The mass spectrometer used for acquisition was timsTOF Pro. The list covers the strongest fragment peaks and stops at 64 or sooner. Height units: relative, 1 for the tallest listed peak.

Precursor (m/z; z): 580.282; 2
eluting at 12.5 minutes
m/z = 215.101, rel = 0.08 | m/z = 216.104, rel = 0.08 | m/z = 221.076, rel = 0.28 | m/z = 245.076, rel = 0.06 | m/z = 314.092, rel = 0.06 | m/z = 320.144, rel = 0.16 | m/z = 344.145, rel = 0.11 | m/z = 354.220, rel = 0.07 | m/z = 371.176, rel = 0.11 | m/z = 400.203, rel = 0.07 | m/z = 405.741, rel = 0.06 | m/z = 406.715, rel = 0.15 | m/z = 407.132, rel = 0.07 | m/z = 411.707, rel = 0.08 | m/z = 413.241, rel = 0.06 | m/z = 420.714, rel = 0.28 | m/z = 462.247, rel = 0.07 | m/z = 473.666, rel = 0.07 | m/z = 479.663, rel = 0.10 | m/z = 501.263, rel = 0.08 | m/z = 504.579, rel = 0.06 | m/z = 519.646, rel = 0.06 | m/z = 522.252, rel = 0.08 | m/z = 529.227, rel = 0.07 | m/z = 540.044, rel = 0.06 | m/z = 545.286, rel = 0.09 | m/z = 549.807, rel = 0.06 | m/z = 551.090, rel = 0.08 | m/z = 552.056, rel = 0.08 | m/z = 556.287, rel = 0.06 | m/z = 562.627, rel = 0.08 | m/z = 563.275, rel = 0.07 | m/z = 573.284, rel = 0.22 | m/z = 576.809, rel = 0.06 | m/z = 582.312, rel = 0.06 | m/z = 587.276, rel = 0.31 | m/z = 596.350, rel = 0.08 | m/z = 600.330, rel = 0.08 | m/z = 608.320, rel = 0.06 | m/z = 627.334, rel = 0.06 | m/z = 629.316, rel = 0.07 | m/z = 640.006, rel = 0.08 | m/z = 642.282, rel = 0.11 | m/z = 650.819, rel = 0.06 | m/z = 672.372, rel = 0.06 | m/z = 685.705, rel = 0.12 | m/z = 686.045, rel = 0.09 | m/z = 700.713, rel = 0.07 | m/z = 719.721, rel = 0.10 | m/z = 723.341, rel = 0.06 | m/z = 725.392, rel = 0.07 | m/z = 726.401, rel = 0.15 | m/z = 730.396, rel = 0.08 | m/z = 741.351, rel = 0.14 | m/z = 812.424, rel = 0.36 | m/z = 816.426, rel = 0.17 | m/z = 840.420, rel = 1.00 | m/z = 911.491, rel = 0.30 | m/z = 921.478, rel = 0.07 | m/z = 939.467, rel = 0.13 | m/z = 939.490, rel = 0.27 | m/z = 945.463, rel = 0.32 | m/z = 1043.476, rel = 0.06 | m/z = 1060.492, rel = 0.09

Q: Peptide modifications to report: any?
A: No modifications to list.

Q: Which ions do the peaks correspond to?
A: 215.101: b2, 221.076: y2, 245.076: internal DE, 320.144: y3, 344.145: b3, 371.176: b7²⁺, 400.203: y8-NH3²⁺, 411.707: b8-H2O²⁺, 420.714: b8²⁺, 573.284: y6, 587.276: b5, 723.341: b7-H2O, 741.351: b7, 812.424: a8, 816.426: y8, 840.420: b8, 911.491: a9, 921.478: b9-H2O, 939.490: b9, 945.463: y9, 1043.476: y10-NH3, 1060.492: y10

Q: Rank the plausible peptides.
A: VDESRPGVVSD
Match confidence: 99%

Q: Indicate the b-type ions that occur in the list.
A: b2, b3, b5, b7, b8 and b9.

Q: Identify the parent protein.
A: Late embryogenesis abundant protein At3g53040 (LOC101492177, A0A1S3E2A8, Cicer arietinum), residues 276 to 286.